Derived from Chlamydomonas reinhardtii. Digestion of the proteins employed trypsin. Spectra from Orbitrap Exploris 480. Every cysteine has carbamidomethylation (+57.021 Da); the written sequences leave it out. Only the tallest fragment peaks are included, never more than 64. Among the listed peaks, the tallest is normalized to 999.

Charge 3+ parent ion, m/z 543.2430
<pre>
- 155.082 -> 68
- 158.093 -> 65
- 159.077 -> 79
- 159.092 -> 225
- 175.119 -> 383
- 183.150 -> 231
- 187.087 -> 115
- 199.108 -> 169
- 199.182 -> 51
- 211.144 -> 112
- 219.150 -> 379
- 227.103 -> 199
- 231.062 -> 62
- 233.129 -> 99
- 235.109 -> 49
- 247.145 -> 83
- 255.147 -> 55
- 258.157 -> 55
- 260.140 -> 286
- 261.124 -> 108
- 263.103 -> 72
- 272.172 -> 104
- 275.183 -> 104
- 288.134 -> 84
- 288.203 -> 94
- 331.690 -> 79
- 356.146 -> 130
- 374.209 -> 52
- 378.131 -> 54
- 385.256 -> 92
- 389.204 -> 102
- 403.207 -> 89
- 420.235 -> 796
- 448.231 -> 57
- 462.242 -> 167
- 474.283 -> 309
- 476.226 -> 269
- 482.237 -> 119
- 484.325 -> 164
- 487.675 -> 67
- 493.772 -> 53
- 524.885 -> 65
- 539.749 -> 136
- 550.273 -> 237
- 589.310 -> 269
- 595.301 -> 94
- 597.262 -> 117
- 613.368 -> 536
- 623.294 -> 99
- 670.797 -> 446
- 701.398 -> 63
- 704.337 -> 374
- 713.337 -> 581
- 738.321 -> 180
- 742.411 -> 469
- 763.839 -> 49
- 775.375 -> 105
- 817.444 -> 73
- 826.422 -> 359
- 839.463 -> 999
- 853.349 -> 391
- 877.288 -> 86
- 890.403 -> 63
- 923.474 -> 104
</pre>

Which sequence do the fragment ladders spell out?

The precursor, m/z 543.2430 with charge state 3+, has neutral mass 1626.707 Da.

With water plus a proton (19.018) as the starting point, the y ladder from the C-terminus reads:
y1 175.119: +156.101 = R
y2 288.203: +113.084 = L/I
y3 474.283: +186.080 = W
y4 589.310: +115.027 = D
y5 704.337: +115.027 = D
y6 775.375: +71.038 = A
y7 890.403: +115.028 = D
How far from the last y ion to MH+? 737.31 = an open gap

b series, N-terminal residue first, counted from a proton (1.007):
b2 258.157: +257.150 = a gap, perhaps E + K, or R + T
b? 476.226: +218.069 = a gap, perhaps A + M(+15.99), or M + S
b? 623.294: +147.068 = F
b? 738.321: +115.027 = D
b? 853.349: +115.028 = D

Together the steps give (257.150 Da)(218.069 Da)FDDADDWLR, with each open stretch written as its mass. L = Leu or Ile.

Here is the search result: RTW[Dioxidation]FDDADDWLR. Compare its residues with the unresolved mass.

257.150 Da is RT, whose residues add up to 257.149.
218.069 Da is W[Dioxidation], whose residues add up to 218.069.
The peptide's calculated mass is 1626.706 Da.

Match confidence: 90%
Ion assignments:
175.119 y1 +R
288.203 y2 +L
474.283 y3 +W
589.310 y4 +D
704.337 y5 +D
775.375 y6 +A
890.403 y7 +D
258.157 b2 +RT
476.226 b3 +W[Dioxidation]
623.294 b4 +F
738.321 b5 +D
853.349 b6 +D
158.093 y1-17
448.231 a3
595.301 a4
378.131 internal FDD
159.092 immonium W